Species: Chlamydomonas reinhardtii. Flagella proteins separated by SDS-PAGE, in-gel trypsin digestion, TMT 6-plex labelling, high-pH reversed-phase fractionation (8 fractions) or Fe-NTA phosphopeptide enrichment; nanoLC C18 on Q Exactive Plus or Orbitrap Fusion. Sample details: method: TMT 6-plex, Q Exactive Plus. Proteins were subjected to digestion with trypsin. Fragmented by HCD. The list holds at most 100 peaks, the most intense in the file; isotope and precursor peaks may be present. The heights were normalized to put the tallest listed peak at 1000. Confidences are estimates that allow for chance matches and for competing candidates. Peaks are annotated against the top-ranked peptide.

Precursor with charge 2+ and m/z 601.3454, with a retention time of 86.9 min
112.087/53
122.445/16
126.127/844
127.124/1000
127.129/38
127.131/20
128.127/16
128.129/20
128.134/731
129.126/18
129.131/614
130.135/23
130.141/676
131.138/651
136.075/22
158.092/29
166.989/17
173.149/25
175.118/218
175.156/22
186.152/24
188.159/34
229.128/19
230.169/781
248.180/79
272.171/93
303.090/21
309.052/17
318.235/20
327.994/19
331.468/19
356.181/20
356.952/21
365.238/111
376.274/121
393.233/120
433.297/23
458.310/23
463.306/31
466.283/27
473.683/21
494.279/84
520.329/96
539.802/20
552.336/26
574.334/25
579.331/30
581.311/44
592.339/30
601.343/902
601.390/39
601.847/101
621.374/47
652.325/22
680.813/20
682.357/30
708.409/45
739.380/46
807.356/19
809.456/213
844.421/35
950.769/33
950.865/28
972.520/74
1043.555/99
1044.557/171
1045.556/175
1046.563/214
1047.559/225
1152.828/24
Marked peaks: 376.27 = y(1), 463.31 = y(2), 520.33 = y(3), 621.37 = y(4), 708.41 = y(5), 809.46 = y(6), 393.23 = b(1), 494.28 = b(2), 581.31 = b(3), 682.36 = b(4), 739.38 = b(5), 365.24 = a(1), 466.28 = a(2), 592.34 = precursor-H2O²⁺, 601.34 = precursor²⁺, 136.08 = imm(Y), 230.17 = tag ion, 126.13 = tag reporter, 127.12 = tag reporter, 127.13 = tag reporter, 127.13 = tag reporter, 128.13 = tag reporter, 128.13 = tag reporter, 128.13 = tag reporter, 129.13 = tag reporter, 129.13 = tag reporter, 130.14 = tag reporter, 130.14 = tag reporter, 131.14 = tag reporter, 601.85 = precursor²⁺ isotope
First choice: [TMT6plex]-YTSTGSK[TMT6plex]
Conf.: near certain
Elemental formula: C47[13C]8H90N10[15N]2O17
Theoretical neutral mass: 1200.6756 Da
Precursor error: +0.5 ppm
Matched intensity: 78%
Observed mass: 1200.676 Da